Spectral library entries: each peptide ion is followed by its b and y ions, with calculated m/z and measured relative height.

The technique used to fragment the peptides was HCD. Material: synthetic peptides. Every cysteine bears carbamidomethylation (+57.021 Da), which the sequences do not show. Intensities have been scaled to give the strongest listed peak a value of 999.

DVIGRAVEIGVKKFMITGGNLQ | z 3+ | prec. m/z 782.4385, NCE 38
147.076 999 y1
215.103 172 b2
260.160 301 y2
328.187 35 b3
541.309 72 b5
612.346 64 b6
683.414 148 b13++
711.415 151 b7
756.948 120 b14++
822.469 174 b15++
840.457 494 b8
879.011 116 b16++
929.535 44 b17++
953.541 156 b9
986.556 73 b19++
1010.563 202 b10
1043.578 172 b20++
1109.631 257 b11
1237.726 125 b12

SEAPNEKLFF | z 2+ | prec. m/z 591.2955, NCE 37
166.086 247 y1
217.082 999 b2
288.119 100 b3
313.155 137 y2
385.172 5 b4
426.239 13 y3
447.740 161 y7++
483.258 7 y8++
499.215 5 b5
554.334 116 y4
628.257 30 b6
683.376 39 y5
756.352 12 b7
797.419 75 y6
869.436 68 b8
894.472 55 y7
965.509 14 y8

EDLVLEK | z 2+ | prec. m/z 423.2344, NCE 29
147.113 453 y1
244.658 11 y4++
245.077 119 b2
276.155 408 y2
301.200 21 y5++
358.161 33 b3
389.239 999 y3
457.229 13 b4
488.308 543 y4
570.313 4 b5
601.392 200 y5
716.419 79 y6

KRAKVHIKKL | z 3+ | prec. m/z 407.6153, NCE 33
132.102 578 y1
260.197 428 y2
360.735 999 b6++
417.277 559 b7++
481.325 379 b8++
501.376 325 y4
720.463 530 b6
833.547 379 b7

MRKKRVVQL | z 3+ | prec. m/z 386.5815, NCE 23
132.102 178 y1
260.160 12 y2
350.724 12 b5++
400.258 24 b6++
435.798 56 y7++
449.792 153 b7++
513.821 999 b8++

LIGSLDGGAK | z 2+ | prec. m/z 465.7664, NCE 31
147.113 364 y1
218.150 52 y2
227.175 229 b2
332.193 94 y4
409.224 58 y9++
447.220 73 y5
560.304 95 y6
704.357 999 y8
817.441 135 y9

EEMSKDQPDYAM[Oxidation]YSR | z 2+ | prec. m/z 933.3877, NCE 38
175.119 377 y1
259.092 999 b2
262.151 139 y2
390.133 101 b3
425.214 108 y3
720.287 160 b6
806.350 143 y6
921.377 120 y7
1018.430 622 y8

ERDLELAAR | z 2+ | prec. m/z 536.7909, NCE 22
175.119 112 y1
246.156 19 y2
286.151 69 b2
317.193 31 y3
401.178 86 b3
430.277 192 y4
472.270 999 y8++
559.320 38 y5
643.305 139 b5
672.404 76 y6
787.431 79 y7
827.426 29 b7

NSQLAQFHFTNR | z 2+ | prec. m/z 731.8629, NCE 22
175.119 116 y1
202.082 88 b2
289.162 143 y2
330.141 619 b3
390.210 428 y3
443.225 531 b4
475.236 40 y7++
510.754 104 y8++
514.262 287 b5
537.278 590 y4
567.296 183 y9++
631.325 516 y10++
642.321 165 b6
674.337 825 y5
674.841 511 y11++
789.389 247 b7
821.405 666 y6
926.448 355 b8
949.464 689 y7
1020.501 999 y8
1073.516 267 b9
1133.585 542 y9
1174.564 92 b10
1261.644 43 y10
1288.607 82 b11

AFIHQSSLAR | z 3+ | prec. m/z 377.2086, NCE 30
175.119 345 y1
219.113 115 b2
246.156 157 y2
359.240 155 y3
399.714 999 y7++
446.272 196 y4
456.257 156 y8++
529.791 61 y9++
533.304 603 y5
661.363 878 y6
684.346 12 b6
798.422 218 y7

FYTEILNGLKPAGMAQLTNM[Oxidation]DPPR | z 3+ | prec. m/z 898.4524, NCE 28
175.119 224 y1
272.172 59 y2
311.139 150 b2
369.224 999 y3
412.187 108 b3
541.229 115 b4
631.287 47 y5
654.313 104 b5
745.330 105 y6
757.858 100 y14++
821.906 91 y15++
846.377 302 y7
867.948 77 b16++
881.440 97 b7
906.958 97 y17++
959.461 180 y8
963.980 171 y18++
1020.522 207 y19++
1032.035 79 b19++
1077.064 58 y20++
1087.520 160 y9
1141.585 110 y21++
1158.557 93 y10
1192.109 179 y22++
1514.709 157 y14

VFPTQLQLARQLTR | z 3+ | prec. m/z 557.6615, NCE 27
175.119 5 y1
247.144 77 b2
372.727 3 y6++
429.269 6 y7++
493.299 14 y8++
549.841 33 y9++
613.870 71 y10++
664.394 98 y11++
712.920 999 y12++
786.454 20 y13++

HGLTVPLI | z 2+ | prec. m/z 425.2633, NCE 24
132.102 281 y1
195.088 10 b2
245.186 34 y2
254.648 6 b5++
303.174 341 b6++
308.172 18 b3
342.239 246 y3
359.716 14 b7++
409.219 32 b4
508.288 999 b5
605.341 21 b6
718.425 386 b7